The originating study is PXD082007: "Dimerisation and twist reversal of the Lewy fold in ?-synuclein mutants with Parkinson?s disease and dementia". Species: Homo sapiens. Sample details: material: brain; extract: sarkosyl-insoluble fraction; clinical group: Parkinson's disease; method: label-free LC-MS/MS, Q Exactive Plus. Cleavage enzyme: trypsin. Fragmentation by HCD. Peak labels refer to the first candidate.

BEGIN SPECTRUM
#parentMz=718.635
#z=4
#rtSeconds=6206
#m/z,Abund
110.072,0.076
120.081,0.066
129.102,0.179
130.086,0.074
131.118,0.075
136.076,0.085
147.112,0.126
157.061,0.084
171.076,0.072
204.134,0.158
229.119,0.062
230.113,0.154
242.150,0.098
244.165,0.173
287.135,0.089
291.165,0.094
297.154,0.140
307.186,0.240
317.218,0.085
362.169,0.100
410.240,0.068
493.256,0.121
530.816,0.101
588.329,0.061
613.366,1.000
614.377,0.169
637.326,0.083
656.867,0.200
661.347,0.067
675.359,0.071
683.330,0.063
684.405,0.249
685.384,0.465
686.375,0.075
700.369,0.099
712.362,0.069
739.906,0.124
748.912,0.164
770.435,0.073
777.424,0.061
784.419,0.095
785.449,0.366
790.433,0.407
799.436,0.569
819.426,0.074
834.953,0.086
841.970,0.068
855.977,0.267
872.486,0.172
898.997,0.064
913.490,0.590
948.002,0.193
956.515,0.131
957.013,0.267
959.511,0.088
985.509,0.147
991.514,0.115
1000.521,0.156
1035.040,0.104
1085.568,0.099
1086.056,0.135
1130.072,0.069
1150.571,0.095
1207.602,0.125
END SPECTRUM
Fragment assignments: 613.366 y6 | 913.490 b17++ | 799.436 b15++ | 790.433 b15-H2O++ | 785.449 y8 | 957.013 b18++ | 855.977 b16++ | 684.405 y7 | 307.186 y6++ | 656.867 b12++ | 948.002 b18-H2O++ | 129.102 y1-H2O | 872.486 y9 | 748.912 b14++ | 204.134 y2 | 1000.521 b19++ | 230.113 internal-SAA | 297.154 internal-PAQ | 1086.056 b21-NH3++ | 147.112 y1 | 739.906 b14-H2O++ | 991.514 b19-H2O++ | 1035.040 b20-H2O++ | 1085.568 b21-H2O++ | 242.150 internal-QL | 959.511 y10 | 317.218 y3 | 686.375 y27++++ | 130.086 y1-NH3 | 1130.072 b22++ | 410.240 internal-PAQL | 229.119 internal-LD
Candidate sequences:
1) ELNTLRVTRSAAPSTLDSSSTAPAQLGK | 0.90
Chemical formula: C120H207N37O44
Calculated monoisotopic mass: 2870.5098 Da
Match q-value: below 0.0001
Neutral mass: 2870.511 Da